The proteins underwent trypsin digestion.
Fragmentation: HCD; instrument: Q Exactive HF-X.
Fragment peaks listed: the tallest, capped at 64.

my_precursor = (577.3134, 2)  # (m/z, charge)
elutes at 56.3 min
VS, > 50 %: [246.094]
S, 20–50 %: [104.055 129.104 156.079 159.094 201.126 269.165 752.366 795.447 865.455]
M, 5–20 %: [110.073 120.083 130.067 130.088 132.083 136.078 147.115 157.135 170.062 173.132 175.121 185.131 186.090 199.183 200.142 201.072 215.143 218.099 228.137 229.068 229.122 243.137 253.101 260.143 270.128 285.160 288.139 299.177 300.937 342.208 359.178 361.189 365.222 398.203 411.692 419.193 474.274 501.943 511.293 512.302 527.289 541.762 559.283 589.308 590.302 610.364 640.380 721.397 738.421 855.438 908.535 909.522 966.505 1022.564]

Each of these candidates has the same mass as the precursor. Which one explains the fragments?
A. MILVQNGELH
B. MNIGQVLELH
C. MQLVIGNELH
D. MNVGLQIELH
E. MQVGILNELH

Pick B, MNIGQVLELH. Ion types: b and y; matched: 4 for A, 11 for B, 4 for C, 7 for D and 7 for E.

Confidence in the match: confident
Annotation: 156.079 [y_1]; 269.165 [y_2]; 398.203 [y_3]; 511.293 [y_4]; 610.364 [y_5]; 738.421 [y_6]; 795.447 [y_7]; 908.535 [y_8]; 1022.564 [y_9]; 246.094 [b_2]; 359.178 [b_3]; 721.397 [y_6-NH3]; 229.068 [b_2-NH3]; 218.099 [a_2]; 186.090 [int GQ]; 200.142 [int NI-CO]; 215.143 [int LE-CO]; 228.137 [int NI]; 243.137 [int LE]; 285.160 [int NIG]; 299.177 [int IGQ]; 342.208 [int VLE]; 104.055 [immonium M]; 110.073 [immonium H]